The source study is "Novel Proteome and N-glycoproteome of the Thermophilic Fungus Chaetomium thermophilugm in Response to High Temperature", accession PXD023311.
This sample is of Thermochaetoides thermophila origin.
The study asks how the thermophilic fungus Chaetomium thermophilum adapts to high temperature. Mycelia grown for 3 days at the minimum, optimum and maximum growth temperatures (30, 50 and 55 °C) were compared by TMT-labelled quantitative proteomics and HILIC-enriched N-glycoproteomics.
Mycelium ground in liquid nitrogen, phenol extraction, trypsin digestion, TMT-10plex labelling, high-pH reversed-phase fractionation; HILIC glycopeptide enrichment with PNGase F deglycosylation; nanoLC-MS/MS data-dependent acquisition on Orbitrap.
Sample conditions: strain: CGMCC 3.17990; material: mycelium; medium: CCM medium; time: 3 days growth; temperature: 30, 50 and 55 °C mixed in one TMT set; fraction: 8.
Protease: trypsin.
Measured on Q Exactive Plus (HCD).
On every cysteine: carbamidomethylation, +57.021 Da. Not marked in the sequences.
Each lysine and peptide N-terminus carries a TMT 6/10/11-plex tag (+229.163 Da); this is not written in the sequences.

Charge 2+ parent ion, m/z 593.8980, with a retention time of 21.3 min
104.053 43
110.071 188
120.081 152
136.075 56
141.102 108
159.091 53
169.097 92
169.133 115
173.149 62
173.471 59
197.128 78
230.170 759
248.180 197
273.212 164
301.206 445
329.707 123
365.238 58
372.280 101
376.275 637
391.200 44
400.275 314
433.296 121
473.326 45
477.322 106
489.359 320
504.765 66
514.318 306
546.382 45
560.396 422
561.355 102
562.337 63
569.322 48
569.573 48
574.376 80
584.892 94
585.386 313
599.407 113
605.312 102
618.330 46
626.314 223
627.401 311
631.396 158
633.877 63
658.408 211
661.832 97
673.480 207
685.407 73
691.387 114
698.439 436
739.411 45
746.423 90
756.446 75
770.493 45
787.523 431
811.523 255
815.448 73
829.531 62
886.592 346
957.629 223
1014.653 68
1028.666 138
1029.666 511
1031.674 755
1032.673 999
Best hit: AVNLALK (high)
Modified residues: only the fixed ones
Molecular formula: C49[13C]8H101N11[15N]2O13
Calculated monoisotopic mass: 1185.7851 Da
Precursor mass error: -3.1 ppm
Intensity explained: 49%
Fragment matches: 230.170 is whole tag | 376.275 is y1 | 301.206 is b1 | 698.439 is b5 | 787.523 is y5 | 560.396 is y3 | 886.592 is y6 | 489.359 is y2 | 400.275 is b2 | 585.386 is prec-NH3 2+ | 627.401 is b4 | 514.318 is b3 | 811.523 is b6 | 673.480 is y4 | 273.212 is a1 | 599.407 is a4 | 372.280 is a2 | 584.892 is prec-H2O 2+ | 770.493 is y5-NH3